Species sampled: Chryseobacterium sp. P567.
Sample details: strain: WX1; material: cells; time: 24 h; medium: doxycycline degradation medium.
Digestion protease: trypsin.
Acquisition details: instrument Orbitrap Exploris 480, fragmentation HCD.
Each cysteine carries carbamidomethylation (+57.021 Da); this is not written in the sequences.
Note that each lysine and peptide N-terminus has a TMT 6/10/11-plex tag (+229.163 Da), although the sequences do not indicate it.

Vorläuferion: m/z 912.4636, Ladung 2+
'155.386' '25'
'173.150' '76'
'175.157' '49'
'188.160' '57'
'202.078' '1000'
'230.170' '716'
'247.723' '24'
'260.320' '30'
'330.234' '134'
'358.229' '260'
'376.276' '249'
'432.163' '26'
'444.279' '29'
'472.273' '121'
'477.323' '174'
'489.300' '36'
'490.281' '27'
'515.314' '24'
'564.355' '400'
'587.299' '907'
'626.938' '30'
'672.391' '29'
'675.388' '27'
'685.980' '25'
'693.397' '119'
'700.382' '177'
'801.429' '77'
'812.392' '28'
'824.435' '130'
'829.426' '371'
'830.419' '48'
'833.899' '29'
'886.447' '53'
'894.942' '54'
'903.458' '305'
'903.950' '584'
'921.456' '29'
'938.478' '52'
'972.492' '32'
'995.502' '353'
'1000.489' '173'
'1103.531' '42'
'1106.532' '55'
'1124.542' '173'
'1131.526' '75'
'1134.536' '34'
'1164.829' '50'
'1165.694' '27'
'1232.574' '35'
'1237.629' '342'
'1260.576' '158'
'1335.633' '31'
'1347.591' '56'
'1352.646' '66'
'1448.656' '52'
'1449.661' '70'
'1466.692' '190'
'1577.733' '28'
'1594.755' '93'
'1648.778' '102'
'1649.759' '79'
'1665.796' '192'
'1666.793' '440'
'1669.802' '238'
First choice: QNDLEGNMESTK (confidence 99%)
Molecular formula: C69[13C]8H128N18[15N]2O28S; Error: -0.6 ppm; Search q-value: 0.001; Protein: DUF2723 domain-containing protein (EU348_11280, A0A411DN68); Order not fixed by the main ion series: none
Fragment ions: 587.299 b3, 230.170 intact tag, 903.950 prec-17^2, 564.355 y3, 829.426 b5, 995.502 y7, 1237.629 y9, 903.458 prec-18^2, 358.229 b1, 376.276 y1, 1466.692 y11, 700.382 b4, 477.323 y2, 1124.542 y8, 1000.489 b7, 1260.576 b9, 330.234 a1, 824.435 y5, 472.273 b2, 693.397 y4, 801.429 a5, 1131.526 b8, 1449.661 y11-17, 1352.646 y10, 1347.591 b10, 1106.532 y8-18, 886.447 b6, 1448.656 b11, 938.478 y6, 1103.531 a8, 1232.574 a9, 972.492 a7, 1335.633 y10-17, 921.456 y6-17, 444.279 a2, 672.391 a4, 812.392 b5-17, 675.388 y4-18